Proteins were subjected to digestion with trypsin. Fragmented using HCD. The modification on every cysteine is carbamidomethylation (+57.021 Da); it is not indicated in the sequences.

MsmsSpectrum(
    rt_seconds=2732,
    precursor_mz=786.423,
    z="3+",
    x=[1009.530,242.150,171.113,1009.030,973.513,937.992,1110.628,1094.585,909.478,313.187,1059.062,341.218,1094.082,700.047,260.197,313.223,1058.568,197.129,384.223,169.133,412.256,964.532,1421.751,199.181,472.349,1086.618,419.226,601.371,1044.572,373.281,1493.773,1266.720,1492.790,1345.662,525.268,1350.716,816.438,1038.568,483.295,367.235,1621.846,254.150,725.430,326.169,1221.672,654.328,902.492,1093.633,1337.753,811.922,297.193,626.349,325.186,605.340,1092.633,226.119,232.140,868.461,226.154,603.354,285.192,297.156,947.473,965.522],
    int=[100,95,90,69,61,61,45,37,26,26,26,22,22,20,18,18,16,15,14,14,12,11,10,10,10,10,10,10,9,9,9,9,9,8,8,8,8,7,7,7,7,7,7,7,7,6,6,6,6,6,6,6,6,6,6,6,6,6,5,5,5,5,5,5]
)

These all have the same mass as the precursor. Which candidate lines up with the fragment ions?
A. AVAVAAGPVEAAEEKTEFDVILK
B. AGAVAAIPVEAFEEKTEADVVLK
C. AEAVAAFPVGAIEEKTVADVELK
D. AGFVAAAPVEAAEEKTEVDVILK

A = AVAVAAGPVEAAEEKTEFDVILK.

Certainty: confident, 99%
Interpreted peaks: 169.13 is int PV-CO; 171.11 is b2; 197.13 is int PV; 226.12 is int AGP; 242.15 is b3; 254.15 is int GPV; 260.20 is y2; 297.16 is int AAGP; 313.19 is int AVAA; 313.22 is a4; 325.19 is int AGPV; 326.17 is int PVE; 341.22 is b4; 373.28 is y3; 412.26 is b5; 472.35 is y4; 483.30 is b6; 909.48 is y16 2+; 937.99 is y17 2+; 964.53 is y8; 973.51 is y18 2+; 1009.03 is y19 2+; 1009.53 is y19 2+ isotope; 1058.57 is y20 2+; 1059.06 is y20 2+ isotope; 1092.63 is y9; 1093.63 is y9 isotope; 1094.08 is y21 2+; 1094.59 is y21 2+ isotope; 1221.67 is y10; 1350.72 is y11; 1421.75 is y12; 1492.79 is y13; 1621.85 is y14